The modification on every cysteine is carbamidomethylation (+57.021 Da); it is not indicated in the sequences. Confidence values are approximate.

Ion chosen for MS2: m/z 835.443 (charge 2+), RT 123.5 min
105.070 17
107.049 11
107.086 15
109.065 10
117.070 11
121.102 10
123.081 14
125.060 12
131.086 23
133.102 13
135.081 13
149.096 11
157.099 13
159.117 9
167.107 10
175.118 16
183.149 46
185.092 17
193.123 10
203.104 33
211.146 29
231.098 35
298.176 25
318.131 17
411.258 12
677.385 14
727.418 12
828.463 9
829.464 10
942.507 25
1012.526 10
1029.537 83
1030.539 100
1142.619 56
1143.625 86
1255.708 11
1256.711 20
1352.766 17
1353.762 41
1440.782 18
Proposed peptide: TESPIISNTLYYIR
Estimated probability: 0.99
Formula: C76H120N18O24 | Matched intensity: 48%
Annotation: 175.118: y1 | 203.104: a2 | 231.098: b2 | 298.176: internal-SPI | 318.131: b3 | 727.418: y5 | 828.463: y6 | 829.464: y6 isotope | 942.507: y7 | 1029.537: y8 | 1030.539: y8 isotope | 1142.619: y9 | 1255.708: y10 | 1352.766: y11

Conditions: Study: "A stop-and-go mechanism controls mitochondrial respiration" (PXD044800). Taxon: Saccharomyces cerevisiae. The study asks how assembly of respiratory complex IV and ATP synthase (complex V) is coordinated in yeast mitochondria, identifying the protein Mra1 as a brake on complex IV assembly. Mitochondria from wild-type and knockout yeast were analysed by complexome profiling (blue-native gel slices) and by differential label-free proteomics of triplicate mitochondrial preparations. Conditions of this sample: material: mitochondria. Digestion was done with trypsin. Instrument of acquisition: Orbitrap Exploris 480.